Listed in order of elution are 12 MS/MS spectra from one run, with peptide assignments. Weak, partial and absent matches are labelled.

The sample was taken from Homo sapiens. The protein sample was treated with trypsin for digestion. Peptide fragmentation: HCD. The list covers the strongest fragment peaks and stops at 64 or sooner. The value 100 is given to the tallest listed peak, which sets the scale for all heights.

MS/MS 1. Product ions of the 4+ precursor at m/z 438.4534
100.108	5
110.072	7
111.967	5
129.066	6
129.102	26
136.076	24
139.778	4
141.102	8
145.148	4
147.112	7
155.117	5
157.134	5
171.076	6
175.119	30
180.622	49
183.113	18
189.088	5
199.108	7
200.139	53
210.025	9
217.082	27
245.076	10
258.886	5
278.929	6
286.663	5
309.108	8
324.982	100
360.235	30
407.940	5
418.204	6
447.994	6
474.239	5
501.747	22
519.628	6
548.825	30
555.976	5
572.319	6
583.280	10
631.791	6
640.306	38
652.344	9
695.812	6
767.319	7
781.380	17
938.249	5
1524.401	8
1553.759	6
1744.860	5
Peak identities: 136.076 is imm Y; 175.119 is y1+; 180.622 is y3++; 200.139 is a2+; 217.082 is int(DE-CO); 245.076 is int(DE); 286.663 is y5++; 360.235 is y3+; 501.747 is y8++; 572.319 is y5+; 583.280 is y9++; 631.791 is y10-NH3++; 640.306 is y10++; 695.812 is y11-H2O++
Match: NLDENYC[Carbamidomethyl]RNPDGKR
Chance of being right: 0.90
Alternative assignments: -

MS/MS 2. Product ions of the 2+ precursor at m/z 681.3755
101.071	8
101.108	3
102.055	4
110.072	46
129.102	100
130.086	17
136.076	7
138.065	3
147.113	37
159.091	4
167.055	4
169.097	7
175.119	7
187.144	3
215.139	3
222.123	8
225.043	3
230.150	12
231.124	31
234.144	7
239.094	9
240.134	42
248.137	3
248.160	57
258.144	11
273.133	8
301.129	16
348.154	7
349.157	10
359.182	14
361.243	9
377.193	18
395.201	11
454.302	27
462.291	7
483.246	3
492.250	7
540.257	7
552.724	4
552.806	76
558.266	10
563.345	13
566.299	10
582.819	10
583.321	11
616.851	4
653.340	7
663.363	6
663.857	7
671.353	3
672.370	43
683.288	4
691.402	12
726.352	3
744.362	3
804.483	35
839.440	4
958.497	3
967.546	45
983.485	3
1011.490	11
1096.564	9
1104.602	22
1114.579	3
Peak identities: 101.071 is imm Q; 101.108 is imm K; 102.055 is a1+; 110.072 is imm H; 129.102 is y1-H2O+; 130.086 is y1-NH3+; 136.076 is imm Y; 147.113 is y1+; 187.144 is int(TI-CO); 215.139 is int(TI); 230.150 is a2+; 240.134 is b2-H2O+; 248.160 is y2+; 258.144 is b2+; 273.133 is int(HY-CO); 301.129 is int(HY); 361.243 is y3+; 377.193 is b3-H2O+; 395.201 is b3+; 462.291 is y4+; 492.250 is b8-H2O++; 540.257 is b4-H2O+; 552.806 is y9++; 558.266 is b4+; 563.345 is y5+; 616.851 is y10++; 653.340 is b5-H2O+; 671.353 is b5+; 672.370 is parent-H2O++; 691.402 is y6+; 804.483 is y7+; 967.546 is y8+; 983.485 is b8-H2O+; 1096.564 is b9-H2O+; 1104.602 is y9+; 1114.579 is b9+
Match: EKHYLQTTITK
Chance of being right: 0.99
Alternative assignments: -

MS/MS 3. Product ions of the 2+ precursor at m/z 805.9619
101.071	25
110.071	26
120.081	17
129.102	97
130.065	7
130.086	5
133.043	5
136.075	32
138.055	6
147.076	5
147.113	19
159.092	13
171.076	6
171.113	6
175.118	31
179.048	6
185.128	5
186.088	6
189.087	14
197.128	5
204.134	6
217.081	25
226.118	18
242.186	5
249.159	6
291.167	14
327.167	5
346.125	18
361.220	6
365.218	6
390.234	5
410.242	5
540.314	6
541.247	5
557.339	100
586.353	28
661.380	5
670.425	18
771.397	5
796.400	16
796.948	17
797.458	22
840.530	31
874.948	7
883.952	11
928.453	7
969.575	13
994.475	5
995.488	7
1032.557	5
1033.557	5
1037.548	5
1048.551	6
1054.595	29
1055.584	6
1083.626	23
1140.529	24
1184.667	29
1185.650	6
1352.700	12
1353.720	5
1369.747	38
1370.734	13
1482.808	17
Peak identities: 101.071 is imm Q; 171.113 is int(LG); 175.118 is y1+; 186.088 is int(GQ); 197.128 is int(PV); 242.186 is b2+; 361.220 is y3+; 410.242 is b4-NH3+; 540.314 is y5-NH3+; 557.339 is y5+; 670.425 is y6+; 771.397 is b7+; 796.948 is parent-H2O++; 797.458 is parent-NH3++; 840.530 is y8+; 969.575 is y9+; 1037.548 is b10-NH3+; 1054.595 is b10+; 1083.626 is y10+; 1184.667 is y11+; 1352.700 is y13-NH3+; 1369.747 is y13+; 1482.808 is y14+
Match: KLGQTNEGLIPVSVR
Chance of being right: 0.99
Alternative assignments: -

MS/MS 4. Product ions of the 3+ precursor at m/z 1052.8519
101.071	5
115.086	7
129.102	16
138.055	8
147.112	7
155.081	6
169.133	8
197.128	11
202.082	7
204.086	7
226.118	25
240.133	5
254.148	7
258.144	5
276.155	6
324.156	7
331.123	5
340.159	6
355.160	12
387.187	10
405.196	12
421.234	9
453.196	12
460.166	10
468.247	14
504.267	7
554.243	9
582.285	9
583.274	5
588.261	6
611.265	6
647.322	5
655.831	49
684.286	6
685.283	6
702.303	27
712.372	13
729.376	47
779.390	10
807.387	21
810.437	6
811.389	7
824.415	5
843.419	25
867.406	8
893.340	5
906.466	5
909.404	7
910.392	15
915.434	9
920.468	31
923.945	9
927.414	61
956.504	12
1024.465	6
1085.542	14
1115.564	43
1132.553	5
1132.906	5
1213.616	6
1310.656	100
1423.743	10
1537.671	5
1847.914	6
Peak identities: 101.071 is imm Q; 129.102 is y1-H2O+; 147.112 is y1+; 155.081 is int(GP); 169.133 is int(PV-CO); 197.128 is int(PV); 202.082 is b2+; 226.118 is int(PQ); 254.148 is int(GPV); 258.144 is y2-H2O+; 276.155 is y2+; 324.156 is int(PPE); 331.123 is b3+; 340.159 is int(NPQ); 355.160 is int(PQE); 387.187 is y3-H2O+; 405.196 is y3+; 453.196 is int(PPEE); 468.247 is int(LPQE); 504.267 is y4+; 554.243 is int(PPEET); 582.285 is int(PQEIN); 583.274 is int(PQVEE); 611.265 is int(PPEETG); 647.322 is y11-NH3++; 655.831 is y11++; 712.372 is y12++; 729.376 is y6+; 810.437 is y14++; 843.419 is y7+; 956.504 is y8+; 1085.542 is y9+; 1115.564 is y20++; 1213.616 is y10+; 1310.656 is y11+; 1423.743 is y12+
Match: SNEKKN[Deamidated]PQPPEETGPVLPQEINPQVEEK
Chance of being right: 0.55
Alternative assignments: SNEKKNPQ[Deamidated]PPEETGPVLPQEINPQVEEK - 0.30
The doubt is over which residue is modified.

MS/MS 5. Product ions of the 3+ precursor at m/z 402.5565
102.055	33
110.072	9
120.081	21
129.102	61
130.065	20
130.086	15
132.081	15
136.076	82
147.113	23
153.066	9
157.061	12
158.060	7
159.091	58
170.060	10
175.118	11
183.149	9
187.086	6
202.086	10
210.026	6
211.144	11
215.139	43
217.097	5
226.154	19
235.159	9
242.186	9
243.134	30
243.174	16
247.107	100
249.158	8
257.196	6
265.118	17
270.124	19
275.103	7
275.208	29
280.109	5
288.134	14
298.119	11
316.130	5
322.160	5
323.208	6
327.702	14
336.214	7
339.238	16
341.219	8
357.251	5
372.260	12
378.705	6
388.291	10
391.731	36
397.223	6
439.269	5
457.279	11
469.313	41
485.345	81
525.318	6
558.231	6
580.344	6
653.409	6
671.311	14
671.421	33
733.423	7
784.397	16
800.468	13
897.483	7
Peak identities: 102.055 is a1+; 129.102 is y1-H2O+; 130.086 is y1-NH3+; 136.076 is imm Y; 147.113 is y1+; 159.091 is imm W; 183.149 is int(PL-CO); 211.144 is int(PL); 215.139 is int(LE-CO); 242.186 is int(LK); 243.134 is int(LE); 243.174 is y4++; 257.196 is y2-H2O+; 265.118 is a2+; 275.103 is b2-H2O+; 275.208 is y2+; 288.134 is int(EW-CO); 298.119 is int(EW-H2O); 316.130 is int(EW); 327.702 is y5-NH3++; 336.214 is y5++; 339.238 is int(PLK); 388.291 is y3+; 391.731 is y6-H2O++; 397.223 is int(WPL); 457.279 is y7++; 485.345 is y4+; 525.318 is int(WPLK); 671.421 is y5+; 800.468 is y6+
Match: EYLEWPLKK
Chance of being right: 0.99
Alternative assignments: -

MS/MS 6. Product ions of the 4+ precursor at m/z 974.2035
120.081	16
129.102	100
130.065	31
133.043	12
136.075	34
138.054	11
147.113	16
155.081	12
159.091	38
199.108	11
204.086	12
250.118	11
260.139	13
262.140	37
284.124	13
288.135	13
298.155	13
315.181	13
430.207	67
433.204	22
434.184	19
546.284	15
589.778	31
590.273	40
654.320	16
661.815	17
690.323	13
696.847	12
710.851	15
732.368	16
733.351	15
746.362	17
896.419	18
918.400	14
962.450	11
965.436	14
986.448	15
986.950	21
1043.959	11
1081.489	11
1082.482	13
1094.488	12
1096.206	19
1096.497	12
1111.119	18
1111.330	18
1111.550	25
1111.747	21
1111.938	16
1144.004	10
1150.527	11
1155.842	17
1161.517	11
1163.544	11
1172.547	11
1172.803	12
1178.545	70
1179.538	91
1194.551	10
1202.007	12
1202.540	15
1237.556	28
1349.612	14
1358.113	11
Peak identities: 120.081 is imm F; 129.102 is y1-H2O+; 133.043 is imm C(cam); 136.075 is imm Y; 147.113 is y1+; 155.081 is int(PG); 159.091 is imm W; 262.140 is y2+; 284.124 is int(PGE); 298.155 is b2-NH3+; 315.181 is b2+; 430.207 is b3+; 434.184 is y4+; 590.273 is y10++; 690.323 is b5+; 710.851 is b12++; 733.351 is y6+; 746.362 is b13++; 896.419 is y7+; 986.448 is y17++; 986.950 is y17++ M+1; 1043.959 is y18++; 1082.482 is y9+; 1094.488 is y19++; 1111.550 is b20++; 1161.517 is y10-H2O+; 1179.538 is y10+; 1237.556 is y22++; 1349.612 is y12+; 1358.113 is b24++
Match: KWDPYKQGFGNVATNTDGKNYC[Carbamidomethyl]GLPGEYWLGN[Deamidated]DK
Chance of being right: 0.85
Alternative assignments: KWDPYKQGFGNVATNTDGKN[Deamidated]YC[Carbamidomethyl]GLPGEYWLGNDK - 0.10
The doubt is over which residue is modified.

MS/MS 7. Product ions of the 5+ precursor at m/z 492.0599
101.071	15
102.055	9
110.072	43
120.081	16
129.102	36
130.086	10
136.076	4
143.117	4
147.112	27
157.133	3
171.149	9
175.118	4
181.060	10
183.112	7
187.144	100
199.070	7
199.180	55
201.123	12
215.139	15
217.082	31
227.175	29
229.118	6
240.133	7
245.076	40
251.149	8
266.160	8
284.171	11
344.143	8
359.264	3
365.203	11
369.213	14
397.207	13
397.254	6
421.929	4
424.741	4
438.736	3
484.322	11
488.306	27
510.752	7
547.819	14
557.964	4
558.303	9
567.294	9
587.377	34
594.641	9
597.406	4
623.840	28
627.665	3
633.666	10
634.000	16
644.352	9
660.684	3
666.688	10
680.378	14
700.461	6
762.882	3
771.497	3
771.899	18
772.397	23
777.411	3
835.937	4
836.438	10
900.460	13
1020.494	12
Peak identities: 102.055 is imm E; 110.072 is imm H; 120.081 is imm F; 129.102 is y1-H2O+; 130.086 is y1-NH3+; 147.112 is y1+; 187.144 is a2+; 215.139 is b2+; 266.160 is y2-H2O+; 284.171 is y2+; 344.143 is int(DEV); 397.254 is y3+; 547.819 is y9++; 633.666 is y16+++; 634.000 is y16+++ M+1; 666.688 is y17+++; 762.882 is y13-H2O++; 771.899 is y13++; 772.397 is y13++ M+1; 835.937 is y14++; 900.460 is y15++
Match: TIDEVVEKGFEDDRIEALLHK
Chance of being right: 0.99
Alternative assignments: -

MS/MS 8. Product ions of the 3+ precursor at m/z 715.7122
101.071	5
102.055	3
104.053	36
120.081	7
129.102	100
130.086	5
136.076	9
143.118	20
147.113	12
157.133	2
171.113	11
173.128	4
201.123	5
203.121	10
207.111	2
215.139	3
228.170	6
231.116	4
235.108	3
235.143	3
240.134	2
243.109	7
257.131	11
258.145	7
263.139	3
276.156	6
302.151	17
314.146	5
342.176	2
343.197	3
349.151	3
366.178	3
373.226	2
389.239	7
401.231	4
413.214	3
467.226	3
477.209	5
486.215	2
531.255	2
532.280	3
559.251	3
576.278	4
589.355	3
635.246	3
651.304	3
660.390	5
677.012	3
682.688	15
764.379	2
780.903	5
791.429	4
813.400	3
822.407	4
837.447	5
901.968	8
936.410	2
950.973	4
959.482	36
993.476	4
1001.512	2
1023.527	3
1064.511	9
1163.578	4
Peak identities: 101.071 is imm Q; 102.055 is imm E; 104.053 is imm M; 129.102 is y1-H2O+; 130.086 is y1-NH3+; 147.113 is y1+; 228.170 is b2+; 258.145 is y2-H2O+; 276.156 is y2+; 343.197 is b3+; 389.239 is y3+; 486.215 is int(DEIQ); 589.355 is y5+; 660.390 is y6+; 682.688 is y17+++; 780.903 is y13++; 791.429 is y7+; 813.400 is b14-H2O++; 822.407 is b14++; 837.447 is y14++; 901.968 is y15++; 950.973 is y16-NH3++; 959.482 is y16++; 1023.527 is y17++
Match: VKDEIQRLENEMASILEK
Chance of being right: 0.99
Alternative assignments: -

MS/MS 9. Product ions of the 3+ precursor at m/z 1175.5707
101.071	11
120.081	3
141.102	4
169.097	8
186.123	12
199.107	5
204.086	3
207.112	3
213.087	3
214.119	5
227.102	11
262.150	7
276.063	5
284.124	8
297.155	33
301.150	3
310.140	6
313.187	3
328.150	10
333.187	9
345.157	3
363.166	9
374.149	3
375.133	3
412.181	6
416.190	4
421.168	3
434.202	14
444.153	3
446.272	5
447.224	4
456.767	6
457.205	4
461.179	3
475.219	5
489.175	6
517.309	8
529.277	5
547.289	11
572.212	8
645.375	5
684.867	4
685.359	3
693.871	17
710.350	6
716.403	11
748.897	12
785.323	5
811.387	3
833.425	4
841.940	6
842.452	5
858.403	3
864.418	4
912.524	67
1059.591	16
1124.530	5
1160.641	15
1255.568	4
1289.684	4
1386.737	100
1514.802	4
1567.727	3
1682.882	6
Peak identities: 101.071 is imm Q; 120.081 is imm F; 141.102 is int(PA-CO); 169.097 is int(PA); 186.123 is int(VN-CO); 199.107 is int(PE-CO); 207.112 is a2+; 213.087 is int(DP); 214.119 is int(VN); 227.102 is int(PE); 262.150 is y2+; 276.063 is int(C[Carbamidomethyl]D); 284.124 is int(DPA); 297.155 is int(PAQ); 310.140 is int(PET-H2O); 313.187 is int(QAL); 328.150 is int(PET); 333.187 is y3+; 345.157 is b3-H2O+; 363.166 is b3+; 374.149 is int(NQM); 375.133 is int(VC[Carbamidomethyl]D); 412.181 is int(DPAQ); 416.190 is b4-H2O+; 434.202 is b4+; 444.153 is int(C[Carbamidomethyl]DPA); 446.272 is y4+; 456.767 is y9++; 475.219 is int(PETF); 489.175 is int(NVC[Carbamidomethyl]D); 517.309 is y5+; 529.277 is b5-H2O+; 547.289 is b5+; 684.867 is y13-H2O++; 685.359 is y13-NH3++; 693.871 is y13++; 710.350 is b6+; 716.403 is y7+; 748.897 is y14-H2O++; 833.425 is y16-NH3++; 841.940 is y16++; 864.418 is b8-H2O+; 912.524 is y9+; 1059.591 is y10+; 1124.530 is b10+; 1160.641 is y11+; 1255.568 is b11+; 1289.684 is y12+; 1386.737 is y13+; 1514.802 is y14+; 1682.882 is y16+
Match: SFQALYTANQMVNVC[Carbamidomethyl]DPAQPETFPVAQALASR
Chance of being right: 0.99
Alternative assignments: -

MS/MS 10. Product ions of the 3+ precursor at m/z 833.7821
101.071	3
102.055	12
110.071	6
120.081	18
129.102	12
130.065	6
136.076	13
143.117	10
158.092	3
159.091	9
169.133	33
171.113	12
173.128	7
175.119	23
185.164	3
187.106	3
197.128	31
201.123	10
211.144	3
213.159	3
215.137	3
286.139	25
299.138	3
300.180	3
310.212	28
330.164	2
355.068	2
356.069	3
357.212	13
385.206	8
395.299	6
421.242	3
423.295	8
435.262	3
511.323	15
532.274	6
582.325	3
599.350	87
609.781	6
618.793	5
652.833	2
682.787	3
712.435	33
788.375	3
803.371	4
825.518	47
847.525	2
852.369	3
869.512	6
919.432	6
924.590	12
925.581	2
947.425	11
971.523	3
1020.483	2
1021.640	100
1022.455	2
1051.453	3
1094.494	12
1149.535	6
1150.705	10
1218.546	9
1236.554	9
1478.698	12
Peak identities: 102.055 is imm E; 120.081 is imm F; 143.117 is a2+; 158.092 is y1-NH3+; 169.133 is int(PV-CO); 171.113 is b2+; 173.128 is int(SL-CO); 175.119 is y1+; 185.164 is int(VL-CO); 197.128 is int(PV); 201.123 is int(SL); 211.144 is int(LP); 213.159 is int(VL); 286.139 is b3+; 300.180 is y5++; 310.212 is int(PVL); 330.164 is int(ESL); 357.212 is a4+; 385.206 is b4+; 423.295 is int(PVLL); 511.323 is y9++; 532.274 is b5+; 582.325 is y5-NH3+; 599.350 is y5+; 609.781 is b12-H2O++; 618.793 is b12++; 712.435 is y6+; 788.375 is b15++; 825.518 is y7+; 924.590 is y8+; 1020.483 is b10+; 1021.640 is y9+; 1149.535 is b11+; 1218.546 is b12-H2O+; 1236.554 is b12+; 1478.698 is b14+
Match: VADVFGSKDTESLEPVLLPLVDR
Chance of being right: 0.99
Alternative assignments: -

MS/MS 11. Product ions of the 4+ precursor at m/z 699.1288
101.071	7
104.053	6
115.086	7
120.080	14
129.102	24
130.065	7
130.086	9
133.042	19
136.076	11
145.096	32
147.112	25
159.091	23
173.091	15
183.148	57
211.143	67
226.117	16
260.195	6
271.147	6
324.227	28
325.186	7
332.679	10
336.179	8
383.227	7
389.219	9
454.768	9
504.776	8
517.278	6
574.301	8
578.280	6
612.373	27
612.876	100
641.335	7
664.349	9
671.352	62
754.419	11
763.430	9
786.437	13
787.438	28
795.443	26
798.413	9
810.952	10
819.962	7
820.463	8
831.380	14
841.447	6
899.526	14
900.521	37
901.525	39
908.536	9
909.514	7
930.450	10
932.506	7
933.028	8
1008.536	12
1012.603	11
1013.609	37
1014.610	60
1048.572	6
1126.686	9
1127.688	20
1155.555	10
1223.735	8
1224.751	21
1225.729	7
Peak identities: 101.071 is imm Q; 104.053 is imm M; 129.102 is y1-H2O+; 130.086 is y1-NH3+; 133.042 is imm C(cam); 147.112 is y1+; 226.117 is int(GPA); 271.147 is b2+; 325.186 is int(PQV); 332.679 is b6-H2O++; 336.179 is y7++; 389.219 is b7-H2O++; 454.768 is b8++; 517.278 is y5+; 574.301 is y6+; 578.280 is y11++; 664.349 is b6-H2O+; 671.352 is y7+; 754.419 is b14-H2O++; 763.430 is b14++; 795.443 is b7+; 810.952 is b15-H2O++; 819.962 is b15++; 820.463 is b15++ M+1; 831.380 is y8+; 908.536 is b8+; 930.450 is y9+; 1048.572 is b10-H2O+; 1155.555 is y11+
Match: NRPQVSLLASIMKSLPQVC[Carbamidomethyl]PGPAMAK
Chance of being right: 0.90
Alternative assignments: -

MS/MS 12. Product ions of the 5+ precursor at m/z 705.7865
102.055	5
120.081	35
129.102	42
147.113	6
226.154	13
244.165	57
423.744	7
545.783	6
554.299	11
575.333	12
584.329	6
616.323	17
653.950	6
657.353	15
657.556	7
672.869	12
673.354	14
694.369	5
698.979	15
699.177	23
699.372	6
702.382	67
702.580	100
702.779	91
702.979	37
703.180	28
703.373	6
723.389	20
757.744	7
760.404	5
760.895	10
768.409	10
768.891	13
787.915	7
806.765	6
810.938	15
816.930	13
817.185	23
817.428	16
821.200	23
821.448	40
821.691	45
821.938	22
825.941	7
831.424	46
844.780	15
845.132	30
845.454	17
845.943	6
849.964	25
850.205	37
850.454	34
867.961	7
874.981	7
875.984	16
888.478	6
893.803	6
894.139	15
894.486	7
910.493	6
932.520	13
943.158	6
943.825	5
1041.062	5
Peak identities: 102.055 is imm E; 120.081 is imm F; 129.102 is y1-H2O+; 147.113 is y1+; 226.154 is y2-H2O+; 244.165 is y2+; 423.744 is b7++; 545.783 is b9-NH3++; 554.299 is b9++; 584.329 is b14+++; 616.323 is y10++; 672.869 is y11++; 702.382 is parent-NH3^5; 702.580 is parent-NH3^5 M+1; 702.779 is parent-NH3^5 M+2; 702.979 is parent-NH3^5 M+3; 723.389 is y12++; 757.744 is y19+++; 787.915 is y13++; 806.765 is y20+++; 810.938 is b13-NH3++; 831.424 is y14++; 844.780 is y21+++; 875.984 is b14++; 893.803 is y22+++; 894.139 is y22+++ M+1; 932.520 is b15++
Match: KDLRSVFFNFIRNLLSETIFKRDQSPEPK
Chance of being right: 0.90
Alternative assignments: -